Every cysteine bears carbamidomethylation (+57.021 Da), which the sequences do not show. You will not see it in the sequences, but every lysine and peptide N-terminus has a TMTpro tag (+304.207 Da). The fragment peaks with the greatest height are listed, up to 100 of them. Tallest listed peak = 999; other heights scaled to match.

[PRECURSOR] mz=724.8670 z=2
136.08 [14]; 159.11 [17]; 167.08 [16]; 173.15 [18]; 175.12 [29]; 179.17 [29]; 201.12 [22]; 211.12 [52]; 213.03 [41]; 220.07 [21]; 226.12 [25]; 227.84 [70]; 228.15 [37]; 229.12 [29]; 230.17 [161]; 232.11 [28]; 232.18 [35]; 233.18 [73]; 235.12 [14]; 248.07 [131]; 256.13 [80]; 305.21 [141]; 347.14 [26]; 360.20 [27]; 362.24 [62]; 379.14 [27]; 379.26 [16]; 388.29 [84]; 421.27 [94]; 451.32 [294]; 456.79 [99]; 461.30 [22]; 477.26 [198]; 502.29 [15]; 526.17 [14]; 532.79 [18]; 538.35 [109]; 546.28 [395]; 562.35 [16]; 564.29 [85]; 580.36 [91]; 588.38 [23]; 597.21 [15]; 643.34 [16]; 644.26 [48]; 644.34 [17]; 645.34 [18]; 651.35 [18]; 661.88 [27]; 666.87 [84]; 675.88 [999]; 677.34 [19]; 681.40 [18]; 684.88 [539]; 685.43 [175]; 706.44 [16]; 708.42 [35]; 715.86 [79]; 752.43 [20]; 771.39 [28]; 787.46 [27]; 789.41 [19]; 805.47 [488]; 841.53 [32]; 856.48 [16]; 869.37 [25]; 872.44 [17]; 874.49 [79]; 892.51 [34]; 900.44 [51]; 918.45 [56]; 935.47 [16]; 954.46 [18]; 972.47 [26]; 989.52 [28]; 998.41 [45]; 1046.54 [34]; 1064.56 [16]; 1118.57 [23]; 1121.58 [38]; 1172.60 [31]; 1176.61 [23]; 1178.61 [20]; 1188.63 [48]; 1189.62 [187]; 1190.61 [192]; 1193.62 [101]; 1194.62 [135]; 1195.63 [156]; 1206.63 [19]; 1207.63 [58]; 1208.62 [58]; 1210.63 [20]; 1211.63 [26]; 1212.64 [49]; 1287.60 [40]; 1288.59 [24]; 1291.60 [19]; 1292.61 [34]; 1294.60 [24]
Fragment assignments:
m/z 226.12: internal PQ
m/z 305.21: intact tag
m/z 362.24: b1
m/z 451.32: y1
m/z 477.26: b2
m/z 546.28: b3-H3PO4
m/z 562.35: y2-H2O
m/z 580.36: y2
m/z 643.34: b4-H3PO4
m/z 644.26: b3
m/z 675.88: parent-H3PO4²⁺
m/z 708.42: y3
m/z 715.86: parent-H2O²⁺
m/z 771.39: b5-H3PO4
m/z 787.46: y4-H2O
m/z 805.47: y4
m/z 869.37: b5
m/z 874.49: y5-H3PO4
m/z 900.44: b6-H3PO4
m/z 954.46: y5-H2O
m/z 972.47: y5
m/z 989.52: y6-H3PO4
m/z 998.41: b6
Leading candidate: GDS[+79.9663]PQEK
Certainty: 0.99
Molecular formula: C46[13C]14H100N11[15N]4O23P; Theoretical neutral mass: 1447.7205 Da; Precursor mass error: -0.7 ppm; Explained intensity: 44%; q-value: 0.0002; Species: Homo sapiens; Neutral mass: 1447.719 Da

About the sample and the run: The biological material was derived from Homo sapiens. Cell pellets lysed in guanidine HCl, reduced, alkylated, LysC/trypsin digested, TMTpro 18-plex labelled and pooled; TiO2 phosphopeptide enrichment with flow-through kept; high-pH reversed-phase fractionation; Orbitrap LC-MS/MS with HCD MS2. Sample details: method: TMTpro 18-plex, Orbitrap HCD MS2. Protein cleavage by trypsin. Spectra were acquired by HCD fragmentation.